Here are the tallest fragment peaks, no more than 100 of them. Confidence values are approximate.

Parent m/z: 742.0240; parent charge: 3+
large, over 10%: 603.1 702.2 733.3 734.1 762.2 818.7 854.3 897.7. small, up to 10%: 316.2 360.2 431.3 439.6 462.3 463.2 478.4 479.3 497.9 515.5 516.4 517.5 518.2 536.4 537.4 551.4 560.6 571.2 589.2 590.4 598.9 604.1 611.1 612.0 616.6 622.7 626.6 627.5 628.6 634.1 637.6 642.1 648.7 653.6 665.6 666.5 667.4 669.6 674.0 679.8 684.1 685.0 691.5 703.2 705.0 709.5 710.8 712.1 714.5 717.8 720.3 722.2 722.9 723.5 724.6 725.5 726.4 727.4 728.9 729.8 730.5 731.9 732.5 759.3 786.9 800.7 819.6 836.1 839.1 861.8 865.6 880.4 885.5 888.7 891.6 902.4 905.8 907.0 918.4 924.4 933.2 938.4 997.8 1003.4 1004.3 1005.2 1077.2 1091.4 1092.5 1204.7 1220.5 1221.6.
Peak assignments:
mz,ion
705.0,y12(2+)
733.3,y13(2+)
762.2,y14(2+)
818.7,y15(2+)
854.3,y16(2+)
897.7,y17(2+)
933.2,y18(2+)
431.3,b4
518.2,b5
589.2,b6
702.2,b7
759.3,b8
603.1,b12(2+)
1003.4,y9-NH3
571.2,b6-H2O
684.1,b7-H2O
685.0,b7-H2O 13C
703.2,b7 13C
Peptide candidates: {"DDEASAIGGM[Oxidation]QLDASFSPIKR": 0.99}
Monoisotopic mass: 2223.0478 Da
Precursor error: +1.1 ppm
Share of listed intensity explained: 65%
Bonds covered: 8 of 20
Neutral mass: 2223.050 Da
Order taken from the database: D1-E3, M10-L12, D13-R21

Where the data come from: Organisms in this study: Bathymodiolus thermophilus and Bathymodiolus azoricus. Sample conditions: material: gill tissue. The proteins were cleaved with trypsin. Expect fragment mass errors of up to 0.5 m/z.